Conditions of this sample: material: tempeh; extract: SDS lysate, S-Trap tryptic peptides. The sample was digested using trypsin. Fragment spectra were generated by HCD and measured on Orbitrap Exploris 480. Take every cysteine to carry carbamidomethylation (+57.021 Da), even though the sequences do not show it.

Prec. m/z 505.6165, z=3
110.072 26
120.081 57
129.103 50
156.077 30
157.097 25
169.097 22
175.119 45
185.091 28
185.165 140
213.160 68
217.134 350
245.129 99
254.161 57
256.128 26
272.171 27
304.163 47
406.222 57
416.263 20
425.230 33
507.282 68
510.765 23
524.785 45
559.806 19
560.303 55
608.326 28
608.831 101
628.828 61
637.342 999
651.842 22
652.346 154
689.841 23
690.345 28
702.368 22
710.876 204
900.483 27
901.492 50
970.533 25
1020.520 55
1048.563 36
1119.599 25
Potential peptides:
1. LVSPAFSNEGKLPR	fairly confident
PTMs: none | Elemental formula: C68H111N19O20 | Precursor error: +1.6 ppm | Bond coverage: 6 of 13 | Neutral mass: 1513.828 Da | Order taken from the database: L1-V2, A5-F6, S7-L12
Peaks accounted for:
120.081,F immonium
175.119,y1
185.165,a2
213.160,b2
254.161,y2-18
272.171,y2
559.806,y10^2
608.326,y11^2
651.842,y12^2
900.483,y8